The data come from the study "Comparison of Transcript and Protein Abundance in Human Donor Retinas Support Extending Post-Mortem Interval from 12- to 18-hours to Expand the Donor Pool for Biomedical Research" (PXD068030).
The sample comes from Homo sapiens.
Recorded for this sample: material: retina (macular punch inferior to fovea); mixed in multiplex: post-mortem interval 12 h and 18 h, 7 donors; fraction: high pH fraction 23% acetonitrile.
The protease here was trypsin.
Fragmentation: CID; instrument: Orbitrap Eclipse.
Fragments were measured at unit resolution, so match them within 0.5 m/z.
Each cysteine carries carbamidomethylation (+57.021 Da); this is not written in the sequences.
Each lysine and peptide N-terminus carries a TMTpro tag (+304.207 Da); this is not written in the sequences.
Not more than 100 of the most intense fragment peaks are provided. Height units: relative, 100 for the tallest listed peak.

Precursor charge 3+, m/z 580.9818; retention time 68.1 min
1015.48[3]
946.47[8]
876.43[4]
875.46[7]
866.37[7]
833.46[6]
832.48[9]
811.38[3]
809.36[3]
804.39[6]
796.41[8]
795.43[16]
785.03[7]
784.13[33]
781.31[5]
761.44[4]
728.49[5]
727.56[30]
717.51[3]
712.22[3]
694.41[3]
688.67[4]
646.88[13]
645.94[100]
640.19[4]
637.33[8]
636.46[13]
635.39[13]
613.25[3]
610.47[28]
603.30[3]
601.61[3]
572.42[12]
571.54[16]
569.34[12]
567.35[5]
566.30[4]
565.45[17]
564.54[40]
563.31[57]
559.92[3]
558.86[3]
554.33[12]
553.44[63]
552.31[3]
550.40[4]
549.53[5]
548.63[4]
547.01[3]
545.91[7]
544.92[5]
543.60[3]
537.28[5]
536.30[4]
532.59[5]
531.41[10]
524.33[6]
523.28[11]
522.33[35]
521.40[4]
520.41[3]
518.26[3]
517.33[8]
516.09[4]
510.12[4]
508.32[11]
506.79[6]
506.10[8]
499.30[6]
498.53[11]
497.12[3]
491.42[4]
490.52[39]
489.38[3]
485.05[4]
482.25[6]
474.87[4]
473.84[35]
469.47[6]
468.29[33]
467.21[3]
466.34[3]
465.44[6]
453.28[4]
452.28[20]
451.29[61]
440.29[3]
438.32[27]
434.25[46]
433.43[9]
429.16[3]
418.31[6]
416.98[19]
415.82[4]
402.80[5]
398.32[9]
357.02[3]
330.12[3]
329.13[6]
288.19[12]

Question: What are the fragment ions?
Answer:
288.19,y2+
451.29,y3+
522.33,y4+
635.39,y5+
795.43,y6+
398.32,y6++
866.37,y7+
418.31,b1+
517.33,b2+
804.39,b5+
875.46,b6+
438.32,b6++
946.47,b7+
473.84,b7++
610.47,b9++
645.94,b10++
727.56,b11++
784.13,b12++
489.38,a2+
452.28,y3+ 13C
518.26,b2+ 13C
523.28,y4+ 13C
796.41,y6+ 13C
876.43,b6+ 13C

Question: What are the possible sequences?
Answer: LVGDDAACIAYIR
Chance of being right: 99%
Next best: n/a

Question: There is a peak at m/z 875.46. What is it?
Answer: m/z 875.46 is assigned as b6+, that is, the first 6 residues (LVGDDA), charge 1+.

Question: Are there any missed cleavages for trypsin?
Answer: None were missed.

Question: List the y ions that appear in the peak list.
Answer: y2, y3, y4, y5, y6 and y7.

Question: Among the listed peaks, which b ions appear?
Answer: b1, b2, b5, b6, b7, b9, b10, b11 and b12.